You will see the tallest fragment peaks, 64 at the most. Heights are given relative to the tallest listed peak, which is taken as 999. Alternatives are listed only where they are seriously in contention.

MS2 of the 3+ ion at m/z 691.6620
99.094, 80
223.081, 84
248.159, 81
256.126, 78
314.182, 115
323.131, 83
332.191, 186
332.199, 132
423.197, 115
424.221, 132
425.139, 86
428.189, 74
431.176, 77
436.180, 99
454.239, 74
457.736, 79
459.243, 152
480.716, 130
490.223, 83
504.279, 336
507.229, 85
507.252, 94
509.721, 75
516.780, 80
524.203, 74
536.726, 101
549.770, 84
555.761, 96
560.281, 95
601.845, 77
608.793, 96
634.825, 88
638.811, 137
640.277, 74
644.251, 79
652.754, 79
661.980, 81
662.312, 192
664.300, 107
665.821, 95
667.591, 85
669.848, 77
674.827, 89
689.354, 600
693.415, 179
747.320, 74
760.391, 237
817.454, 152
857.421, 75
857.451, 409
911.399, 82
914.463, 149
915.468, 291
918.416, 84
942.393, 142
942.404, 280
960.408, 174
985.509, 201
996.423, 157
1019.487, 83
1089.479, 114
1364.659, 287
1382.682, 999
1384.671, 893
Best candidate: APC(pam)VSESQSAGAGPANAATQGK 35%
Precursor neutral mass: 2071.964 Da
What each peak is: 314.182 = y(3)-H2O; 332.191 = y(3); 457.736 = y(10)++; 504.279 = y(5); 640.277 = b(6)-H2O; 689.354 = y(7); 760.391 = y(8); 857.451 = y(9); 914.463 = y(10); 942.404 = b(9)-H2O; 960.408 = b(9); 985.509 = y(11)

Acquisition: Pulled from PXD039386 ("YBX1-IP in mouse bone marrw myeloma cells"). Material from Mus musculus was analysed. Conditions of this sample: material: bone marrow myeloma cells; treatment: immunoprecipitation with anti-YBX1 antibody; extract: YBX1 immunoprecipitate, in-gel trypsin digest. Proteolytic enzyme: trypsin. Fragment spectra were generated by CID and measured on Q Exactive HF.